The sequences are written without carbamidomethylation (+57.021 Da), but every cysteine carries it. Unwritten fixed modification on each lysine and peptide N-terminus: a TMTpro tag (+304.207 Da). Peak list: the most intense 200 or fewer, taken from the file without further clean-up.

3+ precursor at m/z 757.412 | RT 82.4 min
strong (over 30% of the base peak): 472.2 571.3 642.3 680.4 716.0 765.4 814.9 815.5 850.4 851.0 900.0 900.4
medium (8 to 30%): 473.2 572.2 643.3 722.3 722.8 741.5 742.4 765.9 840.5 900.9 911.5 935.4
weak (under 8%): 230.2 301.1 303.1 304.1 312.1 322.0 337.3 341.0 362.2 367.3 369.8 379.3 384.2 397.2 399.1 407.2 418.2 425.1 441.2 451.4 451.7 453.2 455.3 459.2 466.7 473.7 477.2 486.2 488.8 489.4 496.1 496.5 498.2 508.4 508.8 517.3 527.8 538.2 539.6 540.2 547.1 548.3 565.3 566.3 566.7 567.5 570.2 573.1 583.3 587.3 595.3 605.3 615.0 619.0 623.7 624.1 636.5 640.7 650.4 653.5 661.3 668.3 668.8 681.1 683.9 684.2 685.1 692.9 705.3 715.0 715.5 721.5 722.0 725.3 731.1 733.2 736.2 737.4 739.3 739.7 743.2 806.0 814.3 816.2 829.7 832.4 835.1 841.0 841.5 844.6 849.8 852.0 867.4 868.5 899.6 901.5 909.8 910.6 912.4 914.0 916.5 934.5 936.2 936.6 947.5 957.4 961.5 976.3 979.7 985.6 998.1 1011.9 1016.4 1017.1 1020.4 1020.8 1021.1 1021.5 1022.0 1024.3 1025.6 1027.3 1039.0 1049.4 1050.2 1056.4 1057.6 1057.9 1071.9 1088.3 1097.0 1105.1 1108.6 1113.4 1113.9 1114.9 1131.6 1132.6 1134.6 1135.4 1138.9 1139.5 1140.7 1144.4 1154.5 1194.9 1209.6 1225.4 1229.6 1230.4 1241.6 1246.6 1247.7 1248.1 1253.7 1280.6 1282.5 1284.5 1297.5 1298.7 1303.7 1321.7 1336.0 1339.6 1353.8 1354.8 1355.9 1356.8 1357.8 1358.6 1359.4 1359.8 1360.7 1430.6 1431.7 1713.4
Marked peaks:
mz,ion
472.2,y4
473.2,y4 13C
571.3,y5
572.2,y5 13C
623.7,b9++
642.3,y6
643.3,y6 13C
680.4,b10++
716.0,b11++
741.5,y7
742.4,y7 13C
765.4,b12++
806.0,b13-H2O++
814.9,b13++
840.5,y8
850.4,b14++
900.0,b15++
911.5,y9
912.4,y9 13C
935.4,b6
1131.6,b8
1132.6,b8 13C
1246.6,b9
1247.7,b9 13C
1359.8,b10
1360.7,b10 13C
Hits: {"DIDTGEPVDLAVVAVPAER": "near certain"}
Modified residues: only the fixed ones
Molecular formula: C93[13C]7H165N23[15N]2O34
Share of listed intensity explained: 60%
Bonds covered: 9 of 18
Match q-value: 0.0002
Precursor neutral mass: 2269.214 Da
Order taken from the database: D1-E6, P7-V8, P16-R19

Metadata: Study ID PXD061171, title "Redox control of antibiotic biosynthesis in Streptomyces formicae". The specimen is from Streptomyces formicae. Experimental condition: material: whole-cell biomass; medium: SFM agar; time: 5 days growth. Digestion was done with trypsin. How were the spectra acquired? On Orbitrap Eclipse, using CID. Expect fragment mass errors of up to 0.5 m/z.